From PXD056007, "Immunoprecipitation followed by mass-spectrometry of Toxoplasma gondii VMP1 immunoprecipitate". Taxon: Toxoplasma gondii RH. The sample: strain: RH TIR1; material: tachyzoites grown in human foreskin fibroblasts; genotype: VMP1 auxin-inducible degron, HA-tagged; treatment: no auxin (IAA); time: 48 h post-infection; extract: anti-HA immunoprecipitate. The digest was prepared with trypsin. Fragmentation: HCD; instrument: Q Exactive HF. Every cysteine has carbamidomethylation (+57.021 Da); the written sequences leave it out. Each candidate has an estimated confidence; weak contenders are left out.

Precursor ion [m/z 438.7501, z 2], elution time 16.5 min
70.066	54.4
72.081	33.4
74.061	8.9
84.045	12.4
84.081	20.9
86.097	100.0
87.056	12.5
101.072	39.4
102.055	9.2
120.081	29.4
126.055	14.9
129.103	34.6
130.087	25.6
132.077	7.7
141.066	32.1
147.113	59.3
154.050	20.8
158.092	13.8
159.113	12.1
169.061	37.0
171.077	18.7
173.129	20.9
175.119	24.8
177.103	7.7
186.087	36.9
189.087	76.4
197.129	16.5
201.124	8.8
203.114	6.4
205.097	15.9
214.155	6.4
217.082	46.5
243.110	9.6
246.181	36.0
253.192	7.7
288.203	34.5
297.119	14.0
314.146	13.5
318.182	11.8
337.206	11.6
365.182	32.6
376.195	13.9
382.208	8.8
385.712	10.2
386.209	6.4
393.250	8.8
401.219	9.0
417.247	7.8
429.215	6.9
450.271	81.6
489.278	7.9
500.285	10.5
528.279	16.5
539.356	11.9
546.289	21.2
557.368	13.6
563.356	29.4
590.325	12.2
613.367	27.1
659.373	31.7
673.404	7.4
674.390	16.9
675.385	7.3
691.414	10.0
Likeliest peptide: ANQIGFVK
Posterior probability: 0.99
Close rivals: -
Elemental formula: C40H65N11O11
Precursor mass error: -1.0 ppm
Matched intensity: 48%
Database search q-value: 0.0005
Protein: 40S ribosomal protein S29, putative (BN1205_102430, A0A0F7UYM7)
Taxon: Toxoplasma gondii
Annotation:
70.066	54.4 (?)
72.081	33.4 (immonium V)
74.061	8.9 (?)
84.045	12.4 (immonium Q-NH3)
84.081	20.9 (immonium K-NH3)
86.097	100.0 (immonium L/I)
87.056	12.5 (immonium N)
101.072	39.4 (immonium Q)
102.055	9.2 (?)
120.081	29.4 (immonium F)
126.055	14.9 (?)
129.103	34.6 (y1-H2O)
130.087	25.6 (y1-NH3)
132.077	7.7 (?)
141.066	32.1 (?)
147.113	59.3 (y1)
154.050	20.8 (?)
158.092	13.8 (a2)
159.113	12.1 (?)
169.061	37.0 (b2-NH3)
171.077	18.7 (?)
173.129	20.9 (?)
175.119	24.8 (?)
177.103	7.7 (?)
186.087	36.9 (b2)
189.087	76.4 (?)
197.129	16.5 (?)
201.124	8.8 (?)
203.114	6.4 (?)
205.097	15.9 (?)
214.155	6.4 (?)
217.082	46.5 (?)
243.110	9.6 (?)
246.181	36.0 (y2)
253.192	7.7 (?)
288.203	34.5 (?)
297.119	14.0 (b3-NH3)
314.146	13.5 (b3)
318.182	11.8 (int(IGF))
337.206	11.6 (?)
365.182	32.6 (?)
376.195	13.9 (?)
382.208	8.8 (?)
385.712	10.2 (?)
386.209	6.4 (?)
393.250	8.8 (y3)
401.219	9.0 (?)
417.247	7.8 (int(IGFV))
429.215	6.9 (?)
450.271	81.6 (y4)
489.278	7.9 (?)
500.285	10.5 (?)
528.279	16.5 (?)
539.356	11.9 (?)
546.289	21.2 (?)
557.368	13.6 (?)
563.356	29.4 (y5)
590.325	12.2 (?)
613.367	27.1 (?)
659.373	31.7 (?)
673.404	7.4 (?)
674.390	16.9 (y6-NH3)
675.385	7.3 (?)
691.414	10.0 (y6)